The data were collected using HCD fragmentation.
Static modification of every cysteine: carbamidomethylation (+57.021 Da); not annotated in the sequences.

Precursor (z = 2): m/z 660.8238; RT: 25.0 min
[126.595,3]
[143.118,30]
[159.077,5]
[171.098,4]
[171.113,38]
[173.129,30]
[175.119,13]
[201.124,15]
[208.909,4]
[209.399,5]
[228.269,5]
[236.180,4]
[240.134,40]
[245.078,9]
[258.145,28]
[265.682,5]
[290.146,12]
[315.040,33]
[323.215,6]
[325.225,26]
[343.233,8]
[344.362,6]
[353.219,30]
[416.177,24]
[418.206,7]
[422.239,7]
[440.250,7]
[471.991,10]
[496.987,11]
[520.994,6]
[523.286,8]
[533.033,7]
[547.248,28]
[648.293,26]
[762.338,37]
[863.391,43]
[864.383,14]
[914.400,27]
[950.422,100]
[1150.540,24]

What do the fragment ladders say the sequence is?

For precursor m/z 660.8238 and charge 2+: neutral mass 1319.633 Da.

Stepping through the y ions from the C-terminus, beginning from water plus a proton (19.018):
y1 175.119: +156.101 = R
y2 290.146: +115.027 = D
y3 418.206: +128.060 = Q
y4 547.248: +129.042 = E
y5 648.293: +101.045 = T
y6 762.338: +114.045 = N
y7 863.391: +101.053 = T
y8 950.422: +87.031 = S
y10 1150.540: +200.118 = a mass that would fit L/I + S, or T + V
Subtracting the last y ion from MH+: 170.10 = a mass that would fit A + V, or G + L/I

b ladder, starting at 1.007 for a proton, read from the N-terminus:
b2 171.113: +170.106 = a mass that would fit A + V, or G + L/I
b3 258.145: +87.032 = S

From b 258.145, y 950.422 and the neutral mass: 113.08 = L/I

That gives (170.106 Da)SLSTNTEQDR; these steps do not settle the rest. Any L could be I.

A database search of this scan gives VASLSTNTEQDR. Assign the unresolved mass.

170.106: VA, 170.106 by calculation
The whole peptide comes to 1319.632 Da, against 1319.633 measured.

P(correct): 99%
Fragment annotation: 175.119: y1, 290.146: y2, 418.206: y3, 547.248: y4, 648.293: y5, 762.338: y6, 863.391: y7, 950.422: y8, 1150.540: y10, 171.113: b2, 258.145: b3, 240.134: b3-H2O, 353.219: b4-H2O, 440.250: b5-H2O, 143.118: a2, 159.077: int AS, 173.129: int SL-CO, 201.124: int SL